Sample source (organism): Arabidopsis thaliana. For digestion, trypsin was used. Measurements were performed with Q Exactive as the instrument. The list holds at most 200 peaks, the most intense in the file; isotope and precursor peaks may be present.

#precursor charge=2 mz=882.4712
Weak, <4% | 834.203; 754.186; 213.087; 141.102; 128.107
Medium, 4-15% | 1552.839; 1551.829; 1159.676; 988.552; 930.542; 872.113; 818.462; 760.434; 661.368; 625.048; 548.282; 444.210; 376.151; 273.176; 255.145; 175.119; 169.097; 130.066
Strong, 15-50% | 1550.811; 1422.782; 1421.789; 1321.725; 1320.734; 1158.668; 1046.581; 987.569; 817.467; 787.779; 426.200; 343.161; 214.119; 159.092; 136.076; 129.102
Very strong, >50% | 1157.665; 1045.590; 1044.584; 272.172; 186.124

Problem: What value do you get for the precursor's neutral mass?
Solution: Evaluating 2 × (m/z − 1.00728) gives 1762.928 Da.

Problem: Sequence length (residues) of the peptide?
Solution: Residues: 16.

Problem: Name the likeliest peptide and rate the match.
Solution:
* NVETYLGGLGVLFEPR 0.99

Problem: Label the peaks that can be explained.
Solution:
136.076 → imm. Y
175.119 → y1
186.124 → a2
214.119 → b2
255.145 → y2-NH3
272.172 → y2
273.176 → y2+i
343.161 → b3
426.200 → b4-H2O
444.210 → b4
548.282 → y4
661.368 → y5
760.434 → y6
817.467 → y7
930.542 → y8
987.569 → y9
1044.584 → y10
1045.590 → y10+i
1157.665 → y11
1158.668 → y11+i
1159.676 → y11+2i
1320.734 → y12
1421.789 → y13
1422.782 → y13+i
1550.811 → y14

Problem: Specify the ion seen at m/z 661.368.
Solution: m/z 661.368 is due to y5, that is, the last 5 residues (LFEPR), charge 1+.